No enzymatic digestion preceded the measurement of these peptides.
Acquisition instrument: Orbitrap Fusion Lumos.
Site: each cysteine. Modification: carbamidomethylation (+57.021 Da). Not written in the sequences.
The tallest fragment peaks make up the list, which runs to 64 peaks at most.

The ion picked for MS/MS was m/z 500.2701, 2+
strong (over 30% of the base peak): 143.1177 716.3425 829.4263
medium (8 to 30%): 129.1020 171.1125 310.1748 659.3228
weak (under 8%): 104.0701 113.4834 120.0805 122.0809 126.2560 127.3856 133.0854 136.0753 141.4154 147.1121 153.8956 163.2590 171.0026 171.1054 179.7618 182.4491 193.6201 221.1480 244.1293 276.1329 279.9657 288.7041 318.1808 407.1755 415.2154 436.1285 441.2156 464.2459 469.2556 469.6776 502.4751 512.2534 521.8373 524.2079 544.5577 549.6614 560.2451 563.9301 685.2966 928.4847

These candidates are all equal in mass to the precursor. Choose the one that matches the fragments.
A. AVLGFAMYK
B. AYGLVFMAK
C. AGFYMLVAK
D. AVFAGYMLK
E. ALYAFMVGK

A (AVLGFAMYK).

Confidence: 0.99
Peak assignments: y7 (829.4263), y6 (716.3425), a2 (143.1177), b2 (171.1125), y5 (659.3228), y1-H2O (129.1020), y2 (310.1748), y3 (441.2156), y4 (512.2534), GFA internal (276.1329), Imm-F (120.0805), y8 (928.4847), GFAM internal (407.1755), y7++ (415.2154), LGF internal (318.1808), y1 (147.1121), Imm-Y (136.0753)